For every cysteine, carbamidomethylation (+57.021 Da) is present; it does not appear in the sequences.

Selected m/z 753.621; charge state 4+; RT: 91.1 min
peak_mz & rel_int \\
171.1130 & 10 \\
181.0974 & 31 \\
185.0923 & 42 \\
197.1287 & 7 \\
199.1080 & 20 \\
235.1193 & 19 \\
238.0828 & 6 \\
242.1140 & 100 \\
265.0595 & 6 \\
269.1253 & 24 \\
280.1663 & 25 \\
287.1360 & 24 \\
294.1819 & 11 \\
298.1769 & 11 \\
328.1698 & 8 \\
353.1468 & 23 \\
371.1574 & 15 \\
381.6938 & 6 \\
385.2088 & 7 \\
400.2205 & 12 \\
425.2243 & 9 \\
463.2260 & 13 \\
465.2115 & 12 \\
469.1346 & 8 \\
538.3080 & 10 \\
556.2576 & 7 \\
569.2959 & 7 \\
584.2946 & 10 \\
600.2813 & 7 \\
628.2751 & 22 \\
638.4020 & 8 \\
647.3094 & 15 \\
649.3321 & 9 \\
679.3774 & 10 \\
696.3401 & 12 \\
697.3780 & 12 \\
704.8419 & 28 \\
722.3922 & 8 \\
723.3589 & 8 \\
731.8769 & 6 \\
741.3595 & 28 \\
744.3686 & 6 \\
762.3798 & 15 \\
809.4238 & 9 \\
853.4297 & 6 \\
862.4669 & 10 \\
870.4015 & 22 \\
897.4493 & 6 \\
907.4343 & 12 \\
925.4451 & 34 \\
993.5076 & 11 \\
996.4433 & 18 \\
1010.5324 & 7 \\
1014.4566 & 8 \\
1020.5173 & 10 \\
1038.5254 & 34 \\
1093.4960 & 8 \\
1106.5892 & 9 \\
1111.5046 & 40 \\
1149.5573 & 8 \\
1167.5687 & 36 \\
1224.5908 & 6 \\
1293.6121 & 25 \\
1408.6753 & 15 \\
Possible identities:
1. GTQLPTVSPSPPVMIPTVPHTEYIEGS[Phospho]P (prob. 0.90)
PTMs: phosphorylation on S27
Chemical formula: C132H208N31O45PS
Matched intensity: 51%
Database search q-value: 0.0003
Protein match: Microtubule-associated protein 6 (Map6, Q7TSJ2)
Location: 879-906
Precursor neutral mass: 3010.455 Da
Order not shown by the fragments: G1-Q3, P5-V7, S8-I24, E25-P28
Marked peaks: 242.1140 = y(3)-H3PO4; 185.0923 = y(2)-H3PO4; 1111.5046 = y(10)-H3PO4; 704.8419 = y(13)-H3PO4++; 741.3595 = int(PHTEYI); 280.1663 = int(PTV-H2O); 287.1360 = b(3); 269.1253 = b(3)-H2O; 628.2751 = int(PHTEY); 371.1574 = y(4)-H3PO4; 1408.6753 = y(13)-H3PO4; 647.3094 = y(6)-H3PO4; 400.2205 = b(4); 465.2115 = int(PHTE); 697.3780 = b(7); 298.1769 = int(PTV); 294.1819 = int(PPV); 538.3080 = int(PPVMI); 679.3774 = b(7)-H2O; 425.2243 = int(PPVM); 1014.4566 = y(9)-H3PO4; 469.1346 = y(4); 328.1698 = int(PVM); 556.2576 = y(10)-H3PO4++; 1010.5324 = b(20)-NH3++; 569.2959 = int(PTVSPS); 385.2088 = int(PTVS); 265.0595 = y(2)-H2O

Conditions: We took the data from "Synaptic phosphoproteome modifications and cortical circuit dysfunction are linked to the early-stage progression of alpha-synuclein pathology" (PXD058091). Sample species: Mus musculus. Proteins were cut into peptides with trypsin. For these measurements the instrument was Orbitrap Fusion Lumos and fragmentation was done by HCD.